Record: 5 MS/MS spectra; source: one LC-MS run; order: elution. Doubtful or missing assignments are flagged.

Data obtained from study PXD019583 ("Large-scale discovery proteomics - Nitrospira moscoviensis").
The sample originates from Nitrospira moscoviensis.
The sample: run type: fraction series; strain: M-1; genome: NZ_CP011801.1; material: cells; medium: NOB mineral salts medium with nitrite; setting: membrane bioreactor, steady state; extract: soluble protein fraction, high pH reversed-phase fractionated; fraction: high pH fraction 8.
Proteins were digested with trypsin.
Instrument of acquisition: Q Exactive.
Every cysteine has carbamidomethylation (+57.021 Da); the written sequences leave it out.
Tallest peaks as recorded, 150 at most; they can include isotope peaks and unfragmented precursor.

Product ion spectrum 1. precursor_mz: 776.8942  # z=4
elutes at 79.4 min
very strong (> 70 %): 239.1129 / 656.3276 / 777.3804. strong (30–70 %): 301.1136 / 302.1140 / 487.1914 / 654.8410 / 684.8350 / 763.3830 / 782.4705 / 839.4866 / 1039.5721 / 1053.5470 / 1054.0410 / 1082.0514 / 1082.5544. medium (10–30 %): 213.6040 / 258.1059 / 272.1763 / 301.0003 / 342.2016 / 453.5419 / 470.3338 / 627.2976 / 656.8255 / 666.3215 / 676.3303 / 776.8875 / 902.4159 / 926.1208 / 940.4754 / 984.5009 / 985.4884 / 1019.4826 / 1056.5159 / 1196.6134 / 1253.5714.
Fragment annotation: 782.4705: y7, 839.4866: y8 +G, 1039.5721: y10 +AE, 1053.5470: y21++, 1082.0514: y22++ +G, 301.1136: b3 +NAD, 487.1914: b4 +W, 258.1059: internal-AEG, 342.2016: internal-IID, 1054.0410: y21++ 13C, 1082.5544: y22++ 13C
Proposed peptide: NADWIIDLGPEGGDRGGEIVAEGPPKEIAK isolated at M+1
Match confidence: low

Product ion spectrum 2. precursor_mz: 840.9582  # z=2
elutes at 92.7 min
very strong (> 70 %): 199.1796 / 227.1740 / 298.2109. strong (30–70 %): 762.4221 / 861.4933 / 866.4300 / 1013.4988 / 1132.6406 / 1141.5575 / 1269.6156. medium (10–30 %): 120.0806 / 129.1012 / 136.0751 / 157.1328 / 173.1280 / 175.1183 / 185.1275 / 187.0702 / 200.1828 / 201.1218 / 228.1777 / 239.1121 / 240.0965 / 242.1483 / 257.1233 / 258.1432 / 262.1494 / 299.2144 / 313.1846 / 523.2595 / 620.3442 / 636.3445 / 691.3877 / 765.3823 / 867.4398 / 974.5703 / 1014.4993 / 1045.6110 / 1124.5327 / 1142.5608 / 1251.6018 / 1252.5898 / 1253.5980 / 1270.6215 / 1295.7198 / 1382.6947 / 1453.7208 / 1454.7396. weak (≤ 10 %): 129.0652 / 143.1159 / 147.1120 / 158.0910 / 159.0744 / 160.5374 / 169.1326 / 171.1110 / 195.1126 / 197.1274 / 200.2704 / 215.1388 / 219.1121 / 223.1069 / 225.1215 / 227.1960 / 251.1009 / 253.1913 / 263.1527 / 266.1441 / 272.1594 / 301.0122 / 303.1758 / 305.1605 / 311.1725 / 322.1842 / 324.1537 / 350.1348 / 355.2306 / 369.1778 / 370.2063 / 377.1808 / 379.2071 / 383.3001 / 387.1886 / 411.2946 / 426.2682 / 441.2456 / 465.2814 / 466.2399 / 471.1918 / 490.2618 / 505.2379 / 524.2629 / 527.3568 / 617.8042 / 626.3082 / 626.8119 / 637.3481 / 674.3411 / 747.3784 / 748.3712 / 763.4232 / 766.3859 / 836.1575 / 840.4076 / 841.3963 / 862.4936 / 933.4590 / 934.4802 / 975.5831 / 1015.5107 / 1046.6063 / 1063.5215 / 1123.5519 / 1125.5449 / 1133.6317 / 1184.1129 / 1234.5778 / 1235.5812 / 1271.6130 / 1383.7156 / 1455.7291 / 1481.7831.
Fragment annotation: 175.1183: y1 +R, 322.1842: y2 +F, 379.2071: y3 +G, 466.2399: y4 +S, 523.2595: y5 +G, 636.3445: y6 +L, 765.3823: y7 +E, 866.4300: y8 +T, 1013.4988: y9 +F, 1141.5575: y10 +Q, 1269.6156: y11 +Q, 1382.6947: y12 +I, 227.1740: b2 +LI, 298.2109: b3 +A, 411.2946: b4 +I, 158.0910: y1-NH3, 305.1605: y2-NH3, 747.3784: y7-H2O, 1123.5519: y10-H2O, 1124.5327: y10-NH3, 1251.6018: y11-H2O, 1252.5898: y11-NH3, 626.3082: y11-H2O++, 199.1796: a2, 383.3001: a4, 143.1159: internal-LG-CO, 157.1328: internal-IA-CO, 171.1110: internal-LG, 185.1275: internal-IA, 242.1483: internal-IQ, 257.1233: internal-QQ, 258.1432: internal-LGS, 313.1846: internal-AIQ, 370.2063: internal-IQQ, 377.1808: internal-QFT, 387.1886: internal-ELGS, 426.2682: internal-IAIQ, 441.2456: internal-AIQQ, 505.2379: internal-QQFT, 120.0806: immonium F, 200.1828: a2 13C, 228.1777: b2 13C, 299.2144: b3 13C, 524.2629: y5 13C, 626.8119: y11-H2O++ 13C, 637.3481: y6 13C, 766.3859: y7 13C, 867.4398: y8 13C, 1014.4993: y9 13C, 1015.5107: y9 13C2, 1125.5449: y10-NH3 13C, 1142.5608: y10 13C, 1253.5980: y11-NH3 13C, 1270.6215: y11 13C
Proposed peptide: LIAIQQFTELGSGFR isolated at M+1
Match confidence: very high
Intensity explained: 61%

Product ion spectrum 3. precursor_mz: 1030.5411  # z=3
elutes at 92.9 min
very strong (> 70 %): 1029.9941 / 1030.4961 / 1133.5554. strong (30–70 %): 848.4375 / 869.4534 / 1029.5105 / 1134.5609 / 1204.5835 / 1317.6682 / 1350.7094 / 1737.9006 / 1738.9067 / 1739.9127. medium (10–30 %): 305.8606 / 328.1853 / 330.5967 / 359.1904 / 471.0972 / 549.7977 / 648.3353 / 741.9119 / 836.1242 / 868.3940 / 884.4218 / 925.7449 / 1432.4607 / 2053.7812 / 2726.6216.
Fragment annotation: 848.4375: y7, 549.7977: y9++ +HI, 1737.9006: y16, 869.4534: y16++, 1350.7094: b12, 328.1853: internal-VEV, 1738.9067: y16 13C, 1739.9127: y16 13C2
Proposed peptide: KIMDFGAFVEVLPGTDGLVHISQLAHHR isolated at M+2
Match confidence: low

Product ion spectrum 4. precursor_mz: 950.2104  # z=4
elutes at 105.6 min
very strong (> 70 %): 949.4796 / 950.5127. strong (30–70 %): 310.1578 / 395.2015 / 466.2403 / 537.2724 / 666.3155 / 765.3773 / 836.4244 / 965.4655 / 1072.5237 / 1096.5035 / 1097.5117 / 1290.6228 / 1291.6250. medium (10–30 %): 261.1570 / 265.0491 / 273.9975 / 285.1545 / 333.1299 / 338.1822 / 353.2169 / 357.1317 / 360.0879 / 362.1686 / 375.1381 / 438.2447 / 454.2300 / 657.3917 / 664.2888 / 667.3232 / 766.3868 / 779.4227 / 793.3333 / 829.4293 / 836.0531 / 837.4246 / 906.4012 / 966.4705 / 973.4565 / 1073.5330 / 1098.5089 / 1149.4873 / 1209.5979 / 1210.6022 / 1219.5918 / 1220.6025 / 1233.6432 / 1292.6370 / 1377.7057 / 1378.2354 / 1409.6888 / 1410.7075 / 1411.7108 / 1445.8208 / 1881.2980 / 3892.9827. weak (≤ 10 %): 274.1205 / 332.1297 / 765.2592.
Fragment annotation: 338.1822: y2 +YR, 395.2015: y3 +G, 466.2403: y4 +A, 537.2724: y5 +A, 666.3155: y6 +E, 765.3773: y7 +V, 836.4244: y8 +A, 965.4655: y9 +E, 1096.5035: y10 +M, 1209.5979: y11 +I, 1409.6888: y13 +SL, 657.3917: b7, 829.4293: b9 +GD, 1072.5237: b12 +EGG, 1219.5918: b13 +F, 1290.6228: b14 +A, 973.4565: b20++, 454.2300: internal-PDLQ, 667.3232: y6 13C, 766.3868: y7 13C, 837.4246: y8 13C, 966.4705: y9 13C, 1073.5330: b12 13C, 1097.5117: y10 13C, 1098.5089: y10 13C2, 1210.6022: y11 13C, 1220.6025: b13 13C, 1291.6250: b14 13C, 1292.6370: b14 13C2
Proposed peptide: KGLSTAVGDEGGFAPDLQSN(deam)EEALSLIMEAVEAAGYR isolated at M+1
Match confidence: low
Alternative assignments: KGLSTAVGDEGGFAPDLQSNEEALSLIMEAVEAAGYR isolated at M+2, very low; KGLSTAVGDEGGFAPDLQ(deam)SNEEALSLIMEAVEAAGYR isolated at M+1, very low
Deamidation and a 13C precursor both add about 1 Da.

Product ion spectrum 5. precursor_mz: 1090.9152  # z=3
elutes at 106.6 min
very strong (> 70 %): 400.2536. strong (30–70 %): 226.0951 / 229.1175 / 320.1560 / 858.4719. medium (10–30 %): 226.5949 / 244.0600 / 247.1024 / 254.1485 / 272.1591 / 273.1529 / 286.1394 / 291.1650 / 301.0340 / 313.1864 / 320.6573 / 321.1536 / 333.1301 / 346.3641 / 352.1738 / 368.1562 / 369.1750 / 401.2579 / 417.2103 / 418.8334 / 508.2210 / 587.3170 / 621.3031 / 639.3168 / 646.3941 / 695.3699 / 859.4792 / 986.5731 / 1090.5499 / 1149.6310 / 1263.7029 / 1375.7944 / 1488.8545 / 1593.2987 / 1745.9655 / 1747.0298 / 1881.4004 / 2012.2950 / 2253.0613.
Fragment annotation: 400.2536: y4, 646.3941: y6 +FV, 858.4719: y8 +PD, 986.5731: y9 +K, 1149.6310: y10 +Y, 1375.7944: y12 +LL, 1488.8545: y13 +I, 1745.9655: y16 +AAD, 229.1175: b2 +DL, 286.1394: b3 +G, 369.1750: b4-H2O, 254.1485: internal-PVG, 272.1591: internal-LGT, 313.1864: internal-LQA, 417.2103: internal-GYPV, 401.2579: y4 13C, 859.4792: y8 13C
Proposed peptide: DLGTYGFLGYPVLQAADILLYKPDFVPVGK isolated at M+1
Match confidence: high
Intensity explained: 45%